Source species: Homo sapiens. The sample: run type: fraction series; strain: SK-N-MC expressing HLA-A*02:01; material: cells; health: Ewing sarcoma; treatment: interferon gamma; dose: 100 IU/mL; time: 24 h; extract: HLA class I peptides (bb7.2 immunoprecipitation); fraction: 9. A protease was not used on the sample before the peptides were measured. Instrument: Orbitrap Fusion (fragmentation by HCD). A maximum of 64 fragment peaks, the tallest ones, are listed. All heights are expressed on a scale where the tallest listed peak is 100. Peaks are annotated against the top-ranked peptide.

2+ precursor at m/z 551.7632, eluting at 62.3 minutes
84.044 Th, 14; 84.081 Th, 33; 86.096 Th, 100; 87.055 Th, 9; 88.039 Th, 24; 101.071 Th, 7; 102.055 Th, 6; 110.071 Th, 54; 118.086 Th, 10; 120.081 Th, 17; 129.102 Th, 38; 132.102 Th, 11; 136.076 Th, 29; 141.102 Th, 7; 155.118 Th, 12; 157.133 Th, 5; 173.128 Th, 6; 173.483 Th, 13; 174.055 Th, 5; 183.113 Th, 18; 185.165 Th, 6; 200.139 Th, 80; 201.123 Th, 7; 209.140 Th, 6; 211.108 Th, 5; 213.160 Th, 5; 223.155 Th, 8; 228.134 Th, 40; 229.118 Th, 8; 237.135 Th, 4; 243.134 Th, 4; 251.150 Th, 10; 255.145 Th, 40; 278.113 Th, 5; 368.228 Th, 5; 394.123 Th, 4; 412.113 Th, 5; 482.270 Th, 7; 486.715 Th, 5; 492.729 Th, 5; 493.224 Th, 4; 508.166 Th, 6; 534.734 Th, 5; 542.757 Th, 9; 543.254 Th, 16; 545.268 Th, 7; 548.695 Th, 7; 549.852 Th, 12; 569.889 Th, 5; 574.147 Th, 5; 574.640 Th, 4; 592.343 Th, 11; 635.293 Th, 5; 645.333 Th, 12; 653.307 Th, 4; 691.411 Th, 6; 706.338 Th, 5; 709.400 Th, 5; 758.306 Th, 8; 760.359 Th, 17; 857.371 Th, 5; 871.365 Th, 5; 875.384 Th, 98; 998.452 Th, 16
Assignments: 86.096 [L/I immonium]; 875.384 [y7]; 200.139 [a2]; 110.071 [H immonium]; 255.145 [y2]; 228.134 [b2]; 136.076 [Y immonium]; 88.039 [D immonium]; 760.359 [y6]; 543.254 [precursor-NH3^2]; 645.333 [y5]; 118.086 [y1]; 251.150 [int IH]; 542.757 [precursor-H2O^2]; 87.055 [a1]; 223.155 [int IH-CO]; 229.118 [int LD]; 201.123 [int LD-CO]; 482.270 [y4]; 508.166 [int DDYN]; 211.108 [b2-NH3]; 368.228 [y3]; 278.113 [int YN]; 857.371 [y7-H2O]; 493.224 [b8^2]; 237.135 [y2-H2O]; 394.123 [int DDY]
Best hit: NLDDYNIHV
Certainty: very high
Elemental formula: C48H71N13O17 | Monoisotopic mass: 1101.5091 Da | Mass error: +2.5 ppm | Share of listed intensity explained: 65% | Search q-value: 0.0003 | Taxon: Homo sapiens | Neutral mass: 1101.512 Da | Residues whose order the peaks leave open: N1-L2